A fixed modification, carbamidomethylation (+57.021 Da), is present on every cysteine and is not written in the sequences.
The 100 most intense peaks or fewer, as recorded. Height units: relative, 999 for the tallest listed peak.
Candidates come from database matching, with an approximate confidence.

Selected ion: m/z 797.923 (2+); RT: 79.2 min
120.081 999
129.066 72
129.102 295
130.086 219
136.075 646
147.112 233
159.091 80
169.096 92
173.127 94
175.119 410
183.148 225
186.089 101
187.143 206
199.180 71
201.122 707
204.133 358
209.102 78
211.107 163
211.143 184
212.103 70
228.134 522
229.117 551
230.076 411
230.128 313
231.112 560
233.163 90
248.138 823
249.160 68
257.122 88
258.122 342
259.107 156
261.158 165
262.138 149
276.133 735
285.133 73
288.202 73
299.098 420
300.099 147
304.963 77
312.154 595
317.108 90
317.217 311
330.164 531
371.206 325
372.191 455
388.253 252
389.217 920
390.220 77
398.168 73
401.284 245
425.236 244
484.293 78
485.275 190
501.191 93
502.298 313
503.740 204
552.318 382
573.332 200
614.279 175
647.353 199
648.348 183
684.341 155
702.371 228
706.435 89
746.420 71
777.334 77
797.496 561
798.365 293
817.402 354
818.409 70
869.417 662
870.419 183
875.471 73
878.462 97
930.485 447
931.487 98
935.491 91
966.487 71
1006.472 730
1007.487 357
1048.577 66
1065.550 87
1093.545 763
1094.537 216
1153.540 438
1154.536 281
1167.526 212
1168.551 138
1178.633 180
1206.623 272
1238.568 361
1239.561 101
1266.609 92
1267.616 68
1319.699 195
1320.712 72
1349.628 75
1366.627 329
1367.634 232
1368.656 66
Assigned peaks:
| m/z | ion |
|---|---|
| 147.112 | y(1) |
| 204.133 | y(2) |
| 317.217 | y(3) |
| 388.253 | y(4) |
| 573.332 | y(6) |
| 702.371 | y(7) |
| 817.402 | y(8) |
| 930.485 | y(9) |
| 1206.623 | y(11) |
| 1319.699 | y(12) |
| 276.133 | b(2) |
| 389.217 | b(3) |
| 502.298 | b(4) |
| 1093.545 | b(9) |
| 129.102 | y(1)-H2O |
| 130.086 | y(1)-NH3 |
| 258.122 | b(2)-H2O |
| 259.107 | b(2)-NH3 |
| 371.206 | b(3)-H2O |
| 372.191 | b(3)-NH3 |
| 484.293 | b(4)-H2O |
| 485.275 | b(4)-NH3 |
| 647.353 | b(5)-H2O |
| 875.471 | b(7)-H2O |
| 248.138 | a(2) |
| 1065.550 | a(9) |
| 201.122 | internal-LD-CO |
| 229.117 | internal-LD |
| 233.163 | internal-FL-CO |
| 257.122 | internal-ANA |
| 261.158 | internal-FL |
| 120.081 | immonium F |
| 136.075 | immonium Y |
| 390.220 | b(3) isotope |
| 818.409 | y(8) isotope |
| 931.487 | y(9) isotope |
| 1320.712 | y(12) isotope |
Proposed peptide: QFLLYLDEANALGK (confidence 99%)
Protein: General transcription factor IIH subunit 5 (Gtf2h5, Q8K2X8)
Position in protein: 18-31
Neutral mass: 1593.831 Da
Residues whose order the peaks leave open: Q1-F2

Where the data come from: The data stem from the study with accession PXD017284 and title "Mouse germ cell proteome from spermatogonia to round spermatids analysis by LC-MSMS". Organism of origin: Mus musculus. Conditions of this sample: material: male germ cells; fraction: fraction 3. Digest: trypsin. Instrument: Q Exactive HF; fragmentation: HCD.